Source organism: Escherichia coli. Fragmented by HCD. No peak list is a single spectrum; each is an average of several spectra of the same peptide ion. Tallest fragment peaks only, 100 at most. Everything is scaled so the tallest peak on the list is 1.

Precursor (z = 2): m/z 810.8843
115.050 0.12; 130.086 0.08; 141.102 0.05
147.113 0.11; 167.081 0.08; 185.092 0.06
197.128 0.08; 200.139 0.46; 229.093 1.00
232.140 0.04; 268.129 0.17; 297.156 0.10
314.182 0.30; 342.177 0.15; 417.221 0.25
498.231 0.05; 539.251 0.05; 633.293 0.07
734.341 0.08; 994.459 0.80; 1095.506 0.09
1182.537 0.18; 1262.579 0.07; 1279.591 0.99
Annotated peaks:
232.140,y2
417.221,y4
633.293,y6
734.341,y7
994.459,y9
1095.506,y10
1182.537,y11
1279.591,y12
115.050,b2
229.093,b3
342.177,b4
539.251,y10-H2O 2+
314.182,a4
167.081,int(PS-H2O)
185.092,int(PS)
Match: GGNLPSTPYTTDANGR
Assignment confidence: 99%
Modifications: none; Monoisotopic mass: 1619.7540 Da; Share of listed intensity explained: 79%; Cleavages seen: 10 of 15; Source protein: Probable pyruvate-flavodoxin oxidoreductase (ydbK, P52647)